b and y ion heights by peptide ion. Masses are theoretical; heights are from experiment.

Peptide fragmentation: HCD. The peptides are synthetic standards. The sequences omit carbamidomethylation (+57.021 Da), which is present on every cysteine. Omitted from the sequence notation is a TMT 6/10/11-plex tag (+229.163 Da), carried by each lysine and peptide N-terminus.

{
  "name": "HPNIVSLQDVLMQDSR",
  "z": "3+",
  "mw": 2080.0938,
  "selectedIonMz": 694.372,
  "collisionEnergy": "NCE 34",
  "peakList": [[175.119, 0.120, "y1"], [262.151, 0.360, "y2"], [289.666, 1.000, "b3^2"], [346.208, 0.840, "b4^2"], [367.229, 0.420, "b1"], [377.178, 0.070, "y3"], [395.742, 0.230, "b5^2"], [439.258, 0.190, "b6^2"], [505.237, 0.190, "y4"], [559.830, 0.050, "b8^2"], [578.325, 0.190, "b3"], [617.343, 0.430, "b9^2"], [636.277, 0.460, "y5"], [666.877, 0.050, "b10^2"], [691.409, 0.270, "b4"], [749.361, 0.510, "y6"], [790.477, 0.290, "b5"], [848.429, 0.250, "y7"], [877.509, 0.140, "b6"], [963.456, 0.490, "y8"], [990.593, 0.090, "b7"], [1091.515, 0.270, "y9"], [1204.599, 0.090, "y10"], [1233.679, 0.040, "b9"], [1291.631, 0.250, "y11"], [1390.699, 0.030, "y12"]]
}

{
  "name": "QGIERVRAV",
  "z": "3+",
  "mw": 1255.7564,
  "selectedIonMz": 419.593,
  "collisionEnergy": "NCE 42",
  "peakList": [[118.086, 0.090, "y1"], [189.123, 0.050, "y2"], [300.701, 0.060, "y5^2"], [345.224, 0.180, "y3"], [358.229, 0.460, "b1"], [365.222, 0.050, "y6^2"], [407.243, 0.170, "b5^2"], [415.250, 1.000, "b2"], [444.293, 0.150, "y4"], [450.275, 0.050, "y8^2"], [456.777, 0.060, "b6^2"], [528.334, 0.130, "b3"], [570.346, 0.010, "b8^2"], [657.377, 0.040, "b4"], [899.542, 0.010, "y8"]]
}

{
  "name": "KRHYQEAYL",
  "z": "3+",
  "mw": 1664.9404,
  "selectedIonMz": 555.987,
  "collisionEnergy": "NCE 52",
  "peakList": [[132.102, 0.773, "y1"], [295.165, 0.250, "y2"], [372.268, 0.682, "b2^2"], [440.798, 0.455, "b3^2"], [522.329, 1.000, "b4^2"], [586.359, 0.614, "b5^2"], [587.428, 0.227, "b1"], [650.880, 0.273, "b6^2"]]
}

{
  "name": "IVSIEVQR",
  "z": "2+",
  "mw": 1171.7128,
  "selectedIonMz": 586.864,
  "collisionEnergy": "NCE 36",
  "peakList": [[175.119, 0.630, "y1"], [303.178, 0.030, "y2"], [343.254, 0.540, "b1"], [402.246, 0.290, "y3"], [442.323, 0.270, "b2"], [529.355, 0.400, "b3"], [531.289, 0.060, "y4"], [642.439, 0.330, "b4"], [644.373, 0.050, "y5"], [731.405, 0.310, "y6"], [771.481, 1.000, "b5"], [830.473, 0.670, "y7"], [870.550, 0.250, "b6"], [998.608, 0.190, "b7"]]
}

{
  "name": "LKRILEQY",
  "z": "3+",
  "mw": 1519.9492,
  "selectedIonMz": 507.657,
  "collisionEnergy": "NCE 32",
  "peakList": [[182.081, 0.593, "y1"], [310.140, 0.148, "y2"], [428.810, 0.148, "b3^2"], [541.894, 0.148, "b5^2"], [589.858, 0.167, "y7^2"], [606.416, 1.000, "b6^2"], [670.445, 0.944, "b7^2"]]
}

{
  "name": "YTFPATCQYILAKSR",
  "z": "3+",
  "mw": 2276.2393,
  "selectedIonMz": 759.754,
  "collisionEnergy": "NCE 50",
  "peakList": [[175.119, 0.560, "y1"], [262.151, 0.070, "y2"], [393.234, 0.620, "b1"], [494.281, 0.860, "b2"], [619.409, 0.030, "y3"], [641.350, 1.000, "b3"], [690.446, 0.090, "y4"], [738.402, 0.070, "b4"], [803.530, 0.110, "y5"], [809.440, 0.220, "b5"], [892.490, 0.060, "y13^2"], [910.487, 0.080, "b6"], [916.614, 0.060, "y6"], [1079.677, 0.060, "y7"], [1207.736, 0.030, "y8"]]
}

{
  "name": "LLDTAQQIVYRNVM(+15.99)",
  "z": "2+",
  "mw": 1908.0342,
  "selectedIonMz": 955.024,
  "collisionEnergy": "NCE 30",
  "peakList": [[343.254, 0.467, "b1"], [456.338, 0.267, "b2"], [535.266, 0.067, "y4"], [571.365, 1.000, "b3"], [672.413, 0.133, "b4"], [698.329, 0.133, "y5"], [743.450, 0.133, "b5"], [765.946, 0.200, "b11^2"], [797.397, 0.133, "y6"], [822.967, 0.267, "b12^2"], [871.509, 0.133, "b6"], [872.501, 0.600, "b13^2"], [910.482, 0.067, "y7"], [999.567, 0.200, "b7"], [1038.540, 0.067, "y8"], [1112.651, 0.200, "b8"], [1166.599, 0.067, "y9"], [1211.720, 0.200, "b9"], [1237.636, 0.067, "y10"], [1338.683, 0.400, "y11"], [1374.783, 0.067, "b10"], [1453.710, 0.133, "y12"], [1566.794, 0.133, "y13"]]
}

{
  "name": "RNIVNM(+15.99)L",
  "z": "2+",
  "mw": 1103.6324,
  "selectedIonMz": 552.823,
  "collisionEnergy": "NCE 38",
  "peakList": [[132.102, 0.090, "y1"], [279.137, 0.090, "y2"], [356.737, 0.270, "b4^2"], [386.271, 0.060, "b1"], [393.180, 0.030, "y3"], [413.758, 1.000, "b5^2"], [487.276, 0.210, "b6^2"], [500.314, 0.130, "b2"], [613.398, 0.100, "b3"], [712.467, 0.200, "b4"], [826.510, 0.290, "b5"]]
}

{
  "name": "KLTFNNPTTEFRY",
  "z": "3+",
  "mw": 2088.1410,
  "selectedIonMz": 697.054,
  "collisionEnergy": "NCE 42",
  "peakList": [[182.081, 0.110, "y1"], [294.218, 0.600, "b1^2"], [338.182, 0.150, "y2"], [350.760, 0.450, "b2^2"], [401.284, 0.970, "b3^2"], [474.818, 0.430, "b4^2"], [485.251, 0.750, "y3"], [531.839, 1.000, "b5^2"], [587.428, 0.400, "b1"], [588.861, 0.770, "b6^2"], [614.293, 0.100, "y4"], [700.512, 0.160, "b2"], [715.341, 0.290, "y5"], [801.560, 0.130, "b3"], [816.389, 0.250, "y6"], [913.441, 0.480, "y7"], [1027.484, 0.080, "y8"], [1062.671, 0.150, "b5"], [1141.527, 0.050, "y9"], [1176.714, 0.110, "b6"], [1389.643, 0.040, "y11"]]
}

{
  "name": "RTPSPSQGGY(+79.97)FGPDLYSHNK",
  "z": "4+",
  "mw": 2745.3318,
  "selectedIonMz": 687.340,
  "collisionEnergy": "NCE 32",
  "peakList": [[244.163, 0.030, "b2^2"], [314.192, 0.640, "y3^2"], [336.206, 0.120, "b4^2"], [357.708, 0.500, "y4^2"], [376.276, 0.350, "y1"], [386.271, 0.040, "b1"], [428.248, 0.060, "b6^2"], [439.240, 0.250, "y5^2"], [490.319, 0.640, "y2"], [492.277, 0.150, "b7^2"], [495.782, 0.470, "y6^2"], [520.788, 0.090, "b8^2"], [549.299, 0.070, "b9^2"], [553.296, 0.030, "y7^2"], [601.822, 0.110, "y8^2"], [627.378, 0.350, "y3"], [630.333, 0.120, "y9^2"], [670.814, 0.290, "b10^2"], [692.652, 0.050, "y16^3"], [703.867, 0.090, "y10^2"], [714.410, 0.460, "y4"], [744.348, 0.290, "b11^2"], [772.858, 0.390, "b12^2"], [791.028, 0.090, "b19^3"], [853.893, 0.050, "y12^2"], [877.473, 0.150, "y5"], [878.898, 1.000, "b14^2"], [882.403, 0.110, "y13^2"], [935.440, 0.230, "b15^2"], [1016.972, 0.110, "b16^2"], [1060.488, 0.040, "b17^2"]]
}